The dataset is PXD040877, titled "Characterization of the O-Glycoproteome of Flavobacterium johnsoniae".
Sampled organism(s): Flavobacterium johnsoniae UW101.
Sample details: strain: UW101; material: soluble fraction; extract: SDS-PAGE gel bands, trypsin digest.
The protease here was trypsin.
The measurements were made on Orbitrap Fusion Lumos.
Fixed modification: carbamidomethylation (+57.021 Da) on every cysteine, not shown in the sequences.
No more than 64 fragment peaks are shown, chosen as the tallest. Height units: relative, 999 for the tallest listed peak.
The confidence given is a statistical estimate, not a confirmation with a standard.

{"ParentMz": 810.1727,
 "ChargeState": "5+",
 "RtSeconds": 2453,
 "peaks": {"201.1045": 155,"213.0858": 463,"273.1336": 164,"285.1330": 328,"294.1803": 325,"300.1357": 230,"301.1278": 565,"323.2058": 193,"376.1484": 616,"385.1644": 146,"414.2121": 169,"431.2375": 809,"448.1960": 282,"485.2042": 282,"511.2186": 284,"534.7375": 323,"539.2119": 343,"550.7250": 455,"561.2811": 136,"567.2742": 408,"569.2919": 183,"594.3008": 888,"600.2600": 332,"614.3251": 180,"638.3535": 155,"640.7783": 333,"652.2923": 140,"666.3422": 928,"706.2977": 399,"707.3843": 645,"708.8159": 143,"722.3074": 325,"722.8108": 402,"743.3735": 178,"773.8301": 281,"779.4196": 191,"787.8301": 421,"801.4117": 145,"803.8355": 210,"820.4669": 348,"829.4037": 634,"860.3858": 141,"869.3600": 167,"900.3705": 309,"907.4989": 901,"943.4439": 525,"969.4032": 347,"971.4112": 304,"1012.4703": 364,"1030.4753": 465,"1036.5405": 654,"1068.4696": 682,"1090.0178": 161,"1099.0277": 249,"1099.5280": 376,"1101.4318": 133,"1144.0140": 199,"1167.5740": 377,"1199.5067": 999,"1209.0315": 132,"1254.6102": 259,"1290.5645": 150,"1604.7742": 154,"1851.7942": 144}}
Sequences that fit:
#1 MPAGNEYHAEVPDYYLPPKEDVYNSMESLIYHFK (confidence 98%)
Formula: C186H264N42O56S2
Calculated mass: 4045.8543 Da
Share of listed intensity explained: 67%
Bond coverage: 18 of 33
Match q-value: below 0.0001
Protein: NADH-quinone oxidoreductase subunit D (nuoD, A5FKI7)
Taxon: Flavobacterium johnsoniae
Fragment assignments:
- y2, 294.1803
- y3, 431.2375
- y4, 594.3008
- y5, 707.3843
- y6, 820.4669
- y7, 907.4989
- y8, 1036.5405
- y9, 1167.5740
- y10, 1254.6102
- y18^2+, 1099.0277
- b3, 300.1357
- b8, 900.3705
- b10^2+, 550.7250
- b11, 1199.5067
- b11^2+, 600.2600
- b13^2+, 706.2977
- b14^2+, 787.8301
- b15^2+, 869.3600
- b21^2+, 1209.0315
- y3-17, 414.2121
- y18-18^2+, 1090.0178
- a2, 201.1045
- precursor^4+, 1012.4703
- internal PD, 213.0858
- internal YH-28, 273.1336
- internal HF, 285.1330
- internal YH, 301.1278
- internal PPK, 323.2058
- internal PDY, 376.1484
- internal YHF, 448.1960
- internal PDYY, 539.2119
- internal IYHF, 561.2811
- internal PPKED, 567.2742
- internal PKEDV, 569.2919
- internal PDYYL, 652.2923
- internal PPKEDV, 666.3422
- y18^2+ iso1, 1099.5280